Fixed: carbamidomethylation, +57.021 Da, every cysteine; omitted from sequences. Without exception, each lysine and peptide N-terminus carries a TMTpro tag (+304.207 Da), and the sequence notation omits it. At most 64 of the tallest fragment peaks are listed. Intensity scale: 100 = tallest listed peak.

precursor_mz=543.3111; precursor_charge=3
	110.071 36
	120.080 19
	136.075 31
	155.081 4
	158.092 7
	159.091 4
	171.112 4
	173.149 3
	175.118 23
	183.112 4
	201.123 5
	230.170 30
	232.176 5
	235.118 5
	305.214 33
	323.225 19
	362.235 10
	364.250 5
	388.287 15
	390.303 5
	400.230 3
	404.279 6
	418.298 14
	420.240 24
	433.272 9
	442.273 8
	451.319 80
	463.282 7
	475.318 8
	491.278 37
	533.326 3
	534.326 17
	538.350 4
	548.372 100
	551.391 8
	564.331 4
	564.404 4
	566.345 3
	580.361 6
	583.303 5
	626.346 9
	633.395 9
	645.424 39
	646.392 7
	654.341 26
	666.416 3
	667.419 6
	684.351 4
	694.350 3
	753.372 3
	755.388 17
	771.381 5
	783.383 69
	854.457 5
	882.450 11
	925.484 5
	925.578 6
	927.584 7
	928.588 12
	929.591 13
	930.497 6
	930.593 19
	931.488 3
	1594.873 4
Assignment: GEYEVTPPK
Confidence in the match: 99%
Mods: only the fixed ones | Precursor error: +0.0 ppm | Intensity explained: 53% | Cleavages seen: 8 of 8 | Species: Mus musculus | Measured neutral mass: 1626.911 Da | Stretches of unproven order: none
Interpreted peaks: 548.372 y(2), 451.319 y(1), 783.383 b(4), 645.424 y(3), 491.278 b(2), 305.214 cleaved tag, 136.075 immonium Y, 654.341 b(3), 755.388 a(4), 882.450 b(5), 362.235 b(1), 626.346 a(3), 463.282 a(2), 854.457 a(5), 201.123 int VT, 183.112 int VT-H2O

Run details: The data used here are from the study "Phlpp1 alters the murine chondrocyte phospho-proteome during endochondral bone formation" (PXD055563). The sample comes from Mus musculus. Recorded for this sample: material: chondrocytes; extract: total protein (unenriched); fraction: 10. Peptides were generated by digestion with trypsin. The measurements were made on Orbitrap Fusion Lumos.